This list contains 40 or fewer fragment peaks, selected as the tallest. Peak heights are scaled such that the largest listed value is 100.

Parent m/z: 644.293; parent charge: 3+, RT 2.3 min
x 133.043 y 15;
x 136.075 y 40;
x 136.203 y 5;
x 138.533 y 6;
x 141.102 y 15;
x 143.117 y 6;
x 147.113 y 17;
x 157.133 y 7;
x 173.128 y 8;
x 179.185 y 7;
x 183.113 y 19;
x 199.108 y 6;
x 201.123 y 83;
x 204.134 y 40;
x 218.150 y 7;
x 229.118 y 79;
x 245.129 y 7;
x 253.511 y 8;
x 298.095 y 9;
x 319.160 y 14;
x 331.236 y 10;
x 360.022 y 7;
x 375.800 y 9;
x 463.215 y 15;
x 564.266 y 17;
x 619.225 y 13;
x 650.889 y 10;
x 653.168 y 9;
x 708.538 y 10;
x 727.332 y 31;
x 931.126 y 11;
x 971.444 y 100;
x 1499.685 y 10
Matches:
* IDISSFC(+57.02)HPFYTGSD(+57.02)K (prob. 0.35)
* IDISSFC(+57.02)HPFYTGSDK(+57.02) (prob. 0.05)
Measured neutral mass: 1929.857 Da
Ions assigned for the first candidate:
x 133.043 y 15 assignment immonium C(cam);
x 136.075 y 40 assignment immonium Y;
x 136.203 y 5 assignment ?;
x 138.533 y 6 assignment ?;
x 141.102 y 15 assignment ?;
x 143.117 y 6 assignment ?;
x 147.113 y 17 assignment y_1;
x 157.133 y 7 assignment ?;
x 173.128 y 8 assignment ?;
x 179.185 y 7 assignment ?;
x 183.113 y 19 assignment ?;
x 199.108 y 6 assignment ?;
x 201.123 y 83 assignment a_2;
x 204.134 y 40 assignment ?;
x 218.150 y 7 assignment ?;
x 229.118 y 79 assignment b_2;
x 245.129 y 7 assignment PF internal;
x 253.511 y 8 assignment ?;
x 298.095 y 9 assignment C(+57.02)H internal;
x 319.160 y 14 assignment y_2;
x 331.236 y 10 assignment ?;
x 360.022 y 7 assignment ?;
x 375.800 y 9 assignment ?;
x 463.215 y 15 assignment y_4;
x 564.266 y 17 assignment y_5;
x 619.225 y 13 assignment ?;
x 650.889 y 10 assignment ?;
x 653.168 y 9 assignment ?;
x 708.538 y 10 assignment ?;
x 727.332 y 31 assignment y_6;
x 931.126 y 11 assignment ?;
x 971.444 y 100 assignment y_8;
x 1499.685 y 10 assignment ?

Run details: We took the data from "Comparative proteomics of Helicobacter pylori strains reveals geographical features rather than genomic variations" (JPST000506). Conditions of this sample: organism: Helicobacter pylori. The protein sample was treated with trypsin for digestion.